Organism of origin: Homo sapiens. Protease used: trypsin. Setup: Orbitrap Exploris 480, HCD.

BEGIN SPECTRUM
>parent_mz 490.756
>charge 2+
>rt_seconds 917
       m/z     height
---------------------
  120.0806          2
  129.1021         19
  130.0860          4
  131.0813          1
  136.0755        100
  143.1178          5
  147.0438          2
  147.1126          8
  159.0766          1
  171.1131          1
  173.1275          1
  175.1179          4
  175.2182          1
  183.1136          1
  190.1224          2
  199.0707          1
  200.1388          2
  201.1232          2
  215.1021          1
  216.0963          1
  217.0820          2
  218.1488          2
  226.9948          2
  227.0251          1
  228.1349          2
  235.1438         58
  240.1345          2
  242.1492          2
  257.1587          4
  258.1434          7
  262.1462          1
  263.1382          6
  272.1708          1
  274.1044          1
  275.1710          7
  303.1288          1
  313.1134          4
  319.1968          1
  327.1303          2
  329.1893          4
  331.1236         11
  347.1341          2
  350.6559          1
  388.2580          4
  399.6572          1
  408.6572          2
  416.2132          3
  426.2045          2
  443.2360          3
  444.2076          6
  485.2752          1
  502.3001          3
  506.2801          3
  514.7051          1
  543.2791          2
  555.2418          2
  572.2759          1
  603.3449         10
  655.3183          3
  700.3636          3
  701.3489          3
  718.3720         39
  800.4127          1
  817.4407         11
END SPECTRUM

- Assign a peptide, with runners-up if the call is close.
  YVDTNLQK
P(correct): 99%

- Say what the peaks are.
  129.1021: y1-H2O, 130.0860: y1-NH3, 136.0755: Imm-Y, 147.1126: y1, 199.0707: int. DT-H2O, 200.1388: int. NL-CO, 215.1021: int. VD, 216.0963: int. TN, 217.0820: int. DT, 228.1349: int. NL, 235.1438: a2, 242.1492: int. LQ, 257.1587: y2-H2O, 258.1434: y2-NH3, 263.1382: b2, 275.1710: y2, 313.1134: int. DTN-H2O, 331.1236: int. DTN, 388.2580: y3, 444.2076: int. DTNL, 485.2752: y4-NH3, 502.3001: y4, 603.3449: y5, 700.3636: y6-H2O, 701.3489: y6-NH3, 718.3720: y6, 800.4127: y7-NH3, 817.4407: y7

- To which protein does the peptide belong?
  Mortality factor 4-like protein 1 (MORF4L1, Q9UBU8), residues 104 to 111.

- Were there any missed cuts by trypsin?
  It has none.

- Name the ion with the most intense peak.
  Peak at m/z 136.0755, assigned Imm-Y: the immonium ion of tyrosine.